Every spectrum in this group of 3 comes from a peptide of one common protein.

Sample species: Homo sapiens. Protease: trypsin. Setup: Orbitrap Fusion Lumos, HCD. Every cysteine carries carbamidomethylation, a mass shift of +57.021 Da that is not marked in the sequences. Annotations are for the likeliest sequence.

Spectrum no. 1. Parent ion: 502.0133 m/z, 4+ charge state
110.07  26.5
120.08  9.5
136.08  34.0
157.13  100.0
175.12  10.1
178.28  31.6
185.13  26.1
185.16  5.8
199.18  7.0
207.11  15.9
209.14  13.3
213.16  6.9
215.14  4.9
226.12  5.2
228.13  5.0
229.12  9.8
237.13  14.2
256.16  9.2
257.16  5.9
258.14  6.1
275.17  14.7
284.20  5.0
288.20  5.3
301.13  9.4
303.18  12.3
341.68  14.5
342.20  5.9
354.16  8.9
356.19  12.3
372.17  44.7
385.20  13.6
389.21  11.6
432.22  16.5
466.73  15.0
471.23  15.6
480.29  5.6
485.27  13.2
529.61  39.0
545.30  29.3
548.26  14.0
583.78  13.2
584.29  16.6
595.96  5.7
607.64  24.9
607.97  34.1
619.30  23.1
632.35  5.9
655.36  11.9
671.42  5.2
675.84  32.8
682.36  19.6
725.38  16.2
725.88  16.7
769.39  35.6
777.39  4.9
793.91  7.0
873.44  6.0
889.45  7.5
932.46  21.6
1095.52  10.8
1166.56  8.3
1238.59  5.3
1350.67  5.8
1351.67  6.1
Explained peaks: 157.13 -> a2; 372.17 -> int(AYH); 529.61 -> y14 3+; 769.39 -> y7; 607.97 -> y16 3+ iso1; 136.08 -> Y immonium; 675.84 -> y12 2+; 545.30 -> y5; 110.07 -> H immonium; 185.13 -> b2; 607.64 -> y16 3+; 619.30 -> y11 2+; 932.46 -> y8; 682.36 -> y6; 725.88 -> y13 2+ iso1; 584.29 -> y10 2+ iso1; 432.22 -> y4; 725.38 -> y13 2+; 471.23 -> int(AYHV); 466.73 -> y8 2+; 341.68 -> y6 2+; 237.13 -> int(HV); 548.26 -> y9 2+; 385.20 -> y7 2+; 209.14 -> int(HV-CO); 583.78 -> y10 2+; 303.18 -> y3; 655.36 -> b6; 1095.52 -> y9; 175.12 -> y1; 301.13 -> int(YH); 256.16 -> b3; 1166.56 -> y10; 793.91 -> y14 2+; 213.16 -> int(VL); 1351.67 -> y12 iso1; 185.16 -> int(VL-CO); 1350.67 -> y12; 284.20 -> int(VLA)
Putative peptide: AIAYHVLAAYYSHLEGAR [99%]

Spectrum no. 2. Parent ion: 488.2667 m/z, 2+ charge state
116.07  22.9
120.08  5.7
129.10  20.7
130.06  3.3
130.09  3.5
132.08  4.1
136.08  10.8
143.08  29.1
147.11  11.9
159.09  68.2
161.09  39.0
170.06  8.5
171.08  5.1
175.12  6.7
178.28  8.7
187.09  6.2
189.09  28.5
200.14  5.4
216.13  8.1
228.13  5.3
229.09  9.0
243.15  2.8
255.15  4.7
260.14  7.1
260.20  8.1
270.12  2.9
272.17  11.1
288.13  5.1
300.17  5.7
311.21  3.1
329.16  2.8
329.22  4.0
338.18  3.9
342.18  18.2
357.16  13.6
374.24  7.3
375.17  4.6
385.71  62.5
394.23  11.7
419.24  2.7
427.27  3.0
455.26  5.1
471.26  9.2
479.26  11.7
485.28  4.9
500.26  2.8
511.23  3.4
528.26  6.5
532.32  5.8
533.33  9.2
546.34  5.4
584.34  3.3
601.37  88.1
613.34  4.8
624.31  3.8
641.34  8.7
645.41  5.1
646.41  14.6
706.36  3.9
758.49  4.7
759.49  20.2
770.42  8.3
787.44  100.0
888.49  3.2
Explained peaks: 787.44 -> y6; 601.37 -> y5; 159.09 -> W immonium; 385.71 -> y6-NH3 2+; 161.09 -> a2; 189.09 -> b2; 129.10 -> y1-H2O; 342.18 -> int(LNN); 357.16 -> b3-H2O; 147.11 -> y1; 394.23 -> y6 2+; 479.26 -> p-H2O 2+; 272.17 -> int(WL-CO); 471.26 -> y4-NH3; 229.09 -> int(NN); 770.42 -> y6-NH3; 260.20 -> y2; 374.24 -> y3; 260.14 -> int(TW-CO); 528.26 -> int(WLNN); 300.17 -> int(WL); 200.14 -> int(LN-CO); 228.13 -> int(LN); 171.08 -> b2-H2O; 288.13 -> int(TW); 455.26 -> int(LNNI); 375.17 -> b3; 130.09 -> y1-NH3; 584.34 -> y5-NH3; 888.49 -> y7; 270.12 -> int(TW-H2O)
Putative peptide: STWLNNIK [99%]

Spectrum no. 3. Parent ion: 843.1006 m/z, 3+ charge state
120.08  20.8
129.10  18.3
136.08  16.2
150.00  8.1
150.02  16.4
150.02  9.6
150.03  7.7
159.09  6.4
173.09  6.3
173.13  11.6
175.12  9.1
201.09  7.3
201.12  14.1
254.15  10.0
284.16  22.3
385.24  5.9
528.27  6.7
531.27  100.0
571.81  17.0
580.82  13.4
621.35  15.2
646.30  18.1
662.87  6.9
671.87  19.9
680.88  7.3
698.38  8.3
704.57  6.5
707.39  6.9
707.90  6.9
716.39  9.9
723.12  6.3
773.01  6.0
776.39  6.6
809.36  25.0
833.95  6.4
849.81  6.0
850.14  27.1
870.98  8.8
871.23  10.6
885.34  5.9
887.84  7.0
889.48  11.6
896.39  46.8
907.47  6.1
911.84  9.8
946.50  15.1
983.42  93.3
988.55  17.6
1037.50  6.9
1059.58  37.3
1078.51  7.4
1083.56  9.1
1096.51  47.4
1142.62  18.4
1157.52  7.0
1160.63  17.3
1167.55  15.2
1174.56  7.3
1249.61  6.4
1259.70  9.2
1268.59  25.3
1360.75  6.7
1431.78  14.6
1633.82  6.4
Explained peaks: 531.27 -> y4; 983.42 -> y8; 1096.51 -> y9; 896.39 -> y7; 1059.58 -> b10; 1268.59 -> y11; 809.36 -> y6; 120.08 -> F immonium; 671.87 -> b13-H2O 2+; 1142.62 -> b11-H2O; 646.30 -> y5; 1160.63 -> b11; 571.81 -> b11-H2O 2+; 136.08 -> Y immonium; 621.35 -> b12-H2O 2+; 1167.55 -> y10; 946.50 -> b9; 1431.78 -> b14; 201.12 -> int(TV); 580.82 -> b11 2+; 173.13 -> int(TV-CO); 889.48 -> b8; 716.39 -> b14 2+; 1259.70 -> b12; 175.12 -> y1; 1078.51 -> y9-H2O; 680.88 -> b13 2+; 707.90 -> b14-H2O 2+ iso1; 707.39 -> b14-H2O 2+; 1360.75 -> b13; 776.39 -> b7; 173.09 -> int(TA)
Putative peptide: KFLDSNALGLTVTALSSYDPQMR [99%]

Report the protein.
Nucleolar pre-ribosomal-associated protein 1 (URB1, O60287).